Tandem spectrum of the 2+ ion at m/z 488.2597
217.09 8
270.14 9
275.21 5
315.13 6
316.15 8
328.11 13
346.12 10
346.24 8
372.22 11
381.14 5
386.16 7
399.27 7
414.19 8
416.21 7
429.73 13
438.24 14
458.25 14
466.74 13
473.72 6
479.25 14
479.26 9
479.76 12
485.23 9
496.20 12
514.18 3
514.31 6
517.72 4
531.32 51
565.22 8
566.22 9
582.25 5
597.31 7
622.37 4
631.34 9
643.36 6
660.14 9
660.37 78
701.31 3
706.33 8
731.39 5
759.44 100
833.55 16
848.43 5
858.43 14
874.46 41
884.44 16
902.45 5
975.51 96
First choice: TDVENAAKK (prob. 99%)
Chemical formula: C40H70N12O16
Precursor error: +1.6 ppm
Intensity explained: 56%
Bonds covered: 6 of 8
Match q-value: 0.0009
Residues whose order the peaks leave open: N5-A6
Peaks accounted for: 275.21 is y2, 346.24 is y3, 531.32 is y5, 660.37 is y6, 759.44 is y7, 874.46 is y8, 316.15 is b3, 701.31 is b7, 514.31 is y5-17, 479.26 is precursor-18(2+), 975.51 is precursor, 315.13 is internal ENA

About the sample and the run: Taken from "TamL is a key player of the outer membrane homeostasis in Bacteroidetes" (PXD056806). The sample was taken from Flavobacterium johnsoniae. Protease: trypsin. What were the spectra measured on? timsTOF Pro.